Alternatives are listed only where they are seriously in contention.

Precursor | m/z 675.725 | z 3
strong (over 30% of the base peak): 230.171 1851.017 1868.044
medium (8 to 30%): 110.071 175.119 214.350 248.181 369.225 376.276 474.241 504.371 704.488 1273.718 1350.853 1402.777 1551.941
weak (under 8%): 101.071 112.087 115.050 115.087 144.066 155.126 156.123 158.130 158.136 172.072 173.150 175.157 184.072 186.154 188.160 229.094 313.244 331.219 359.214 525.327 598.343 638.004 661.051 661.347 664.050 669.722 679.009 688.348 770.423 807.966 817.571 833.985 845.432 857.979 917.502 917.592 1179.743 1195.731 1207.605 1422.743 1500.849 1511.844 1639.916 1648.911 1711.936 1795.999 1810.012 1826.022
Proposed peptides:
1. (+229.16)-ESNQVVQK(+229.16)ERPPR	0.90
Monoisotopic mass: 2024.1533 Da
Matched intensity: 22%
Backbone bonds with an ion: 5 of 12
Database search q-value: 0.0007
Protein: Ecotropic viral integration site 5 protein homolog (EVI5, O60447)
Residues: 789-801
Species: Homo sapiens
Order taken from the database: S2-Q4, V5-E9
Peak labels: 101.071: Q immonium | 112.087: R-17 immonium | 175.119: y1 | 230.171: whole tag | 331.219: a1 | 359.214: b1 | 369.225: y3 | 525.327: y4 | 669.722: parent-18^3 | 688.348: b4 | 833.985: y12^2 | 1500.849: b9 | 1639.916: b10-17

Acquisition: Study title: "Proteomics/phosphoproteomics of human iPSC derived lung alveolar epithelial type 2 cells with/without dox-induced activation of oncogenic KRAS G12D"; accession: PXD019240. This sample is of Homo sapiens origin. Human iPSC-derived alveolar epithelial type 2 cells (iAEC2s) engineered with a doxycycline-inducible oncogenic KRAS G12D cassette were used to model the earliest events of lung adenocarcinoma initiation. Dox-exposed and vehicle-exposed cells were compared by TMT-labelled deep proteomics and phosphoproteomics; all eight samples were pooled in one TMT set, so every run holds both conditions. Conditions of this sample: strain: iPSC line with NKX2-1 GFP and SFTPC tdTomato reporters; material: iPSC-derived alveolar epithelial type 2 cells; genotype: doxycycline-inducible KRAS G12D in AAVS1; extract: whole proteome; tmt mix: doxycycline vs vehicle. The protein sample was treated with trypsin for digestion. Measurements were performed with Q Exactive HF-X as the instrument. Processing: isotope clusters collapsed and converted to charge 1; other peaks left as measured.